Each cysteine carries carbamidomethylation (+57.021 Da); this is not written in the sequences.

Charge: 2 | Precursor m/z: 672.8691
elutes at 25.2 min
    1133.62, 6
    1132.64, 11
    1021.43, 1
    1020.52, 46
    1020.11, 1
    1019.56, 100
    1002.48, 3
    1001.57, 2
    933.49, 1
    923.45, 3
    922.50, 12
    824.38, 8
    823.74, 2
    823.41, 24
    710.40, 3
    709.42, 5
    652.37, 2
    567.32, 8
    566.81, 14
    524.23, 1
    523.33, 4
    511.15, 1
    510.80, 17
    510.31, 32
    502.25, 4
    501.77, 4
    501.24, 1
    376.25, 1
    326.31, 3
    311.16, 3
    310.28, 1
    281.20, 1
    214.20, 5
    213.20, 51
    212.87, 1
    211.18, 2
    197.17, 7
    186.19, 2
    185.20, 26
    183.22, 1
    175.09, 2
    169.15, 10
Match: VIIPVNGEFSNR
Reliability: almost certain
Alternatives: -
Chemical formula: C60H97N17O18; Intensity explained: 70%; Bonds covered: 8 of 11; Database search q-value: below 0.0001; Source protein: Serine--pyruvate transaminase (Nmar_1731, A9A2V0); Residues: 79-90; Residues whose order the peaks leave open: V1-I2, S10-R12
Interpreted peaks:
    1133.62, 6 <y10 iso1>
    1132.64, 11 <y10>
    1021.43, 1 <?>
    1020.52, 46 <?>
    1020.11, 1 <?>
    1019.56, 100 <y9>
    1002.48, 3 <y9-NH3>
    1001.57, 2 <y9-H2O>
    933.49, 1 <?>
    923.45, 3 <y8 iso1>
    922.50, 12 <y8>
    824.38, 8 <?>
    823.74, 2 <?>
    823.41, 24 <y7>
    710.40, 3 <y6 iso1>
    709.42, 5 <y6>
    652.37, 2 <y5>
    567.32, 8 <?>
    566.81, 14 <y10++>
    524.23, 1 <y4 iso1>
    523.33, 4 <y4>
    511.15, 1 <?>
    510.80, 17 <?>
    510.31, 32 <y9++>
    502.25, 4 <?>
    501.77, 4 <?>
    501.24, 1 <?>
    376.25, 1 <y3>
    326.31, 3 <b3>
    311.16, 3 <?>
    310.28, 1 <?>
    281.20, 1 <?>
    214.20, 5 <?>
    213.20, 51 <b2>
    212.87, 1 <?>
    211.18, 2 <?>
    197.17, 7 <?>
    186.19, 2 <?>
    185.20, 26 <a2>
    183.22, 1 <?>
    175.09, 2 <?>
    169.15, 10 <?>

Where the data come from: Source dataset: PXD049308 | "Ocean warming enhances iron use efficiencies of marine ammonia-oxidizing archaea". The sample under study is from Nitrosopumilus maritimus SCM1. The sample: strain: SCM1; material: whole cells; medium: trace metal clean medium with 1 mM ammonia. The digest was prepared with trypsin. Measurements were performed with Orbitrap Fusion as the instrument. Low-resolution MS/MS; allow 0.5 m/z on fragment masses.